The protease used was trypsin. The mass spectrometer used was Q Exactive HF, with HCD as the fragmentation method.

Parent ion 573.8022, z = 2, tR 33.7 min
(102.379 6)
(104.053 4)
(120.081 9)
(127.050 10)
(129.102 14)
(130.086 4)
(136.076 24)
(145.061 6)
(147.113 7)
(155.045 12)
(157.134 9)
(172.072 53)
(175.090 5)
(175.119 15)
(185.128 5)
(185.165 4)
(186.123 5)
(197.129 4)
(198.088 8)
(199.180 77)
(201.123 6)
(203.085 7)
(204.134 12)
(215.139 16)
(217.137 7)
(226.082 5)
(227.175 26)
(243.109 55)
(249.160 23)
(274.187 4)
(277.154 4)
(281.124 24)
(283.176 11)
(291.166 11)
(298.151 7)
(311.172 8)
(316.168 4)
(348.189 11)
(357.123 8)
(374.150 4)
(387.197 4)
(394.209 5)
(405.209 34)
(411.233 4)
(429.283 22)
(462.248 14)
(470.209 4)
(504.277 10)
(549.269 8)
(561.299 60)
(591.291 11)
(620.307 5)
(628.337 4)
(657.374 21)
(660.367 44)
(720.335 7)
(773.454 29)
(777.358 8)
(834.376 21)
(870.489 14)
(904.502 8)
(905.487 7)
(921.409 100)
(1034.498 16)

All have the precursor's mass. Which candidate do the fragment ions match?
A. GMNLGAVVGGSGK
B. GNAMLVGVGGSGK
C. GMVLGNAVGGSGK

GNAMLVGVGGSGK, option B. Matched b and y ions per candidate: 6 for A, 12 for B and 6 for C.

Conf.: 99%
Annotation: imm. M = 104.053 | y1-H2O = 129.102 | y1-NH3 = 130.086 | y1 = 147.113 | b2-NH3 = 155.045 | b2 = 172.072 | y2-H2O = 186.123 | y2 = 204.134 | b3-NH3 = 226.082 | b3 = 243.109 | y3 = 291.166 | internal-AML = 316.168 | y4 = 348.189 | b4-NH3 = 357.123 | b4 = 374.150 | y5-H2O = 387.197 | y5 = 405.209 | b5-NH3 = 470.209 | y6 = 504.277 | y7 = 561.299 | y8 = 660.367 | y9 = 773.454
Likely also present: ILSGGEEGMVR (2+), giving y1 = 175.119 | b2 = 227.175 | y2 = 274.187 | y4 = 462.248 | y5 = 591.291 | y6 = 720.335 | y7 = 777.358 | y8 = 834.376 | y9 = 921.409 | y10 = 1034.498